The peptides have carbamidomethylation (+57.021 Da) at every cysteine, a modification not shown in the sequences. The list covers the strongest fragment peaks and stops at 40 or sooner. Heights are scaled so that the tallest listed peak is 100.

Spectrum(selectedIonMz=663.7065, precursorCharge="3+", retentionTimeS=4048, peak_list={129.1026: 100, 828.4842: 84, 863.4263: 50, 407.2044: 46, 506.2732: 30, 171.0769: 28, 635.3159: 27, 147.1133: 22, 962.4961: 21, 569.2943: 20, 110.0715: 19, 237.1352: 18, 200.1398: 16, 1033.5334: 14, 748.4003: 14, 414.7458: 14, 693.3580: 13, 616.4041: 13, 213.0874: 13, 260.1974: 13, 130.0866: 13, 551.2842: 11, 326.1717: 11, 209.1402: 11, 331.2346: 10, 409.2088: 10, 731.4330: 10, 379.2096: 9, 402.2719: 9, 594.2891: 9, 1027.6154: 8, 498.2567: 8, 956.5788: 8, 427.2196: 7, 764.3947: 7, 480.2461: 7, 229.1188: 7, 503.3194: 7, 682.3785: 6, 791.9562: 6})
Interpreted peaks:
y1-H2O: 129.1026
y8: 828.4842
b7: 863.4263
b3: 407.2044
b4: 506.2732
b1: 171.0769
b5: 635.3159
y1: 147.1133
b8: 962.4961
internal-PDLTAA: 569.2943
Imm-H: 110.0715
internal-VH: 237.1352
internal-AK: 200.1398
b9: 1033.5334
b6: 748.4003
y8++: 414.7458
y6: 616.4041
internal-PD: 213.0874
y2: 260.1974
y1-NH3: 130.0866
internal-PDL: 326.1717
internal-VH-CO: 209.1402
y3: 331.2346
y7: 731.4330
a3: 379.2096
y4: 402.2719
y10: 1027.6154
internal-PDLTA: 498.2567
y9: 956.5788
internal-PDLT: 427.2196
internal-VE: 229.1188
y5: 503.3194
y15++: 791.9562
Call: (ac)-QVHVELDVAKPDLTAALK [0.99]
Mods: acetylation on the N-terminus | Calculated monoisotopic mass: 1988.0942 Da | Explained intensity: 91% | Backbone bonds with an ion: 16 of 17 | From protein: Glial fibrillary acidic protein (GFAP, P14136)

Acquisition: This sample is of Homo sapiens origin. Conditions of this sample: clinical group: histologically normal; time: adult; material: spinal cord; extract: SDS-PAGE gel protein fractionation; method: gel fractionation, LTQ Orbitrap Elite; fraction: 15. Ions fragmented via HCD.